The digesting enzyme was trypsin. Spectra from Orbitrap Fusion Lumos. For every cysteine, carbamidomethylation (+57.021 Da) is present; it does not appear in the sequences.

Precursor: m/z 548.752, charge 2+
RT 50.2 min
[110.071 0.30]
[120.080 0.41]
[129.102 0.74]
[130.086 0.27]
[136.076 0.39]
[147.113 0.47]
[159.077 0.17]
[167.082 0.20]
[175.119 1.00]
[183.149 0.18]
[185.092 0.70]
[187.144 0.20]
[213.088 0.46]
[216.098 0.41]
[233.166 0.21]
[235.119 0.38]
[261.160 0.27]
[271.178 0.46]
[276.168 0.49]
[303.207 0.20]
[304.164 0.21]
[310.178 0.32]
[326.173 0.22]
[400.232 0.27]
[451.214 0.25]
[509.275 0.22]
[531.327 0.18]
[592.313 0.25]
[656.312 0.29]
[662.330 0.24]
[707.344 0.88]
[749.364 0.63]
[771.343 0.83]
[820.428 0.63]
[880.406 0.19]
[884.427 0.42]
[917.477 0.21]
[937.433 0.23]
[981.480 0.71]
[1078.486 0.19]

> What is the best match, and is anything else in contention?
DPLDM(ox)AQYK - 0.99

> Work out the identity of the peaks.
y1 (147.113), y2 (310.178), y4 (509.275), y5 (656.312), y6 (771.343), y7 (884.427), y8 (981.480), b2 (213.088), b3 (326.173), y1-H2O (129.102), y1-NH3 (130.086), y5-CH4SO (592.313), y6-CH4SO (707.344), y7-CH4SO (820.428), y8-CH4SO (917.477), a2 (185.092), imm Y (136.076)

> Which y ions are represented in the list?
y1, y2, y4, y5, y6, y7 and y8.